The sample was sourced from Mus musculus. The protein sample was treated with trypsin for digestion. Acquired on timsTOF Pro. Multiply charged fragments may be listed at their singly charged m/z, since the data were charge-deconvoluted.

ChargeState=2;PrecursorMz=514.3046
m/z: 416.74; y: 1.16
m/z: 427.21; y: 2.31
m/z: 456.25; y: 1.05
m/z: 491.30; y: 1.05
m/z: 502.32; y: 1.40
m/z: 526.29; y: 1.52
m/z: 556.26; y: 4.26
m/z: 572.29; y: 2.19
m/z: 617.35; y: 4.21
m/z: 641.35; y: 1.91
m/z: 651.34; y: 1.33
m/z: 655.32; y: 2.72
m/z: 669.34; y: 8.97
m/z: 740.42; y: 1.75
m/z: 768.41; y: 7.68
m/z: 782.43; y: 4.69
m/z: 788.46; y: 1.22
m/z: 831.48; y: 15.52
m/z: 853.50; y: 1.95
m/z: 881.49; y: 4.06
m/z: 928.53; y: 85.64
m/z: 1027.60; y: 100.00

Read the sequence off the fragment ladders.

The precursor, m/z 514.3046 with charge state 2+, has neutral mass 1026.595 Da.

The y ions, taken from the C-terminus, build up from water plus a proton (19.018):
y? 502.32: +483.30 = unidentified residues
y? 617.35: +115.03 = D
y? 831.48: +214.13 = possibly L/I + T
y? 928.53: +97.05 = P
From the last y ion up to MH+: 99.07 = V

From the N-terminus, the b series, with one proton (1.007) as its origin:
b? 526.29: +525.28 = unidentified residues
b? 655.32: +129.03 = E
b? 768.41: +113.09 = L/I
b? 881.49: +113.08 = L/I
MH+ - H2O - last b ion: 128.10 = K

Combined: VP(214.13 Da)DELLK. These steps give only the mass of each gap. Read L as L or I.

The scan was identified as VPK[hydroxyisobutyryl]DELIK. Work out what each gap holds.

214.13: K[hydroxyisobutyryl], 214.132 by calculation
Its calculated mass is 1026.596 Da, and the precursor gives 1026.595.

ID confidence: fairly confident, 90%
Annotated peaks: 502.32 (y4), 617.35 (y5), 831.48 (y6), 928.53 (y7), 526.29 (b4), 655.32 (b5), 768.41 (b6), 881.49 (b7), 456.25 (y7-NH3 2+), 740.42 (a6), 853.50 (a7), 1027.60 (precursor), 556.26 (internal PK[hydroxyisobutyryl]DE), 572.29 (internal K[hydroxyisobutyryl]DEL), 669.34 (internal PK[hydroxyisobutyryl]DEL), 782.43 (internal PK[hydroxyisobutyryl]DELI)